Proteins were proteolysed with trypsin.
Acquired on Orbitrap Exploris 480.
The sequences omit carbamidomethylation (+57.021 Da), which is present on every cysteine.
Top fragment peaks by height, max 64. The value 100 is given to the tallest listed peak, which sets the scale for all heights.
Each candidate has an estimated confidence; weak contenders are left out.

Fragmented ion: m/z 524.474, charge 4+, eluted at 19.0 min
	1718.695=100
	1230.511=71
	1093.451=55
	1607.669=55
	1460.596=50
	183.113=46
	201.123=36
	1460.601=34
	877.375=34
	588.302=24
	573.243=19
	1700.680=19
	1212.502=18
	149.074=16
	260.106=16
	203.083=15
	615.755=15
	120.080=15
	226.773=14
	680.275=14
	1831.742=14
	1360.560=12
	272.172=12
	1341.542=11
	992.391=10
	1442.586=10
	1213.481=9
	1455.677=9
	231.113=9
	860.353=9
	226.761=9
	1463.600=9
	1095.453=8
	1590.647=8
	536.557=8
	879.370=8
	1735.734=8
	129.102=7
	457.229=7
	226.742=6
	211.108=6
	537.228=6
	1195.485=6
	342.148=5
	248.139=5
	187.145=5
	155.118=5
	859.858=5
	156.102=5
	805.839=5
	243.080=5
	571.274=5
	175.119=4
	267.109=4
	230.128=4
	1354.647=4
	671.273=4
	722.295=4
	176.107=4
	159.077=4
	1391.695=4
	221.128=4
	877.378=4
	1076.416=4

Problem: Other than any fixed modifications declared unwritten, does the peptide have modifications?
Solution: The answer is no.

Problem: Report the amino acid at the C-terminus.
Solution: It is arginine (R).

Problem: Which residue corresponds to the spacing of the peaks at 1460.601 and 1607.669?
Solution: The spacing of 147.068 matches phenylalanine (F), whose residue mass is 147.068.

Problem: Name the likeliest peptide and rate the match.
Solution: EVMQFTEHTDCECRPR 99%

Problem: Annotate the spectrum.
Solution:
y1	175.119
y2	272.172
y4	588.302
y6	877.378
y8	1093.451
y9	1230.511
y9 2+	615.755
y10 2+	680.275
y11	1460.601
y12	1607.669
y12 3+	536.557
y13	1735.734
y4-NH3	571.274
y6-NH3	860.353
y8-NH3	1076.416
y9-H2O	1212.502
y9-NH3	1213.481
y10-H2O	1341.542
y10-H2O 2+	671.273
y11-H2O	1442.586
y11-NH3 2+	722.295
y12-NH3	1590.647
y13-NH3	1718.695
y13-NH3 2+	859.858
b2-H2O	211.108
b3-H2O	342.148
a2	201.123
int. MQ	260.106
int. EH	267.109
F immonium	120.080

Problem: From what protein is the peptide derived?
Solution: BATXVEGF2 (A0A1L8D651, Bothrops atrox), residues 105 to 120.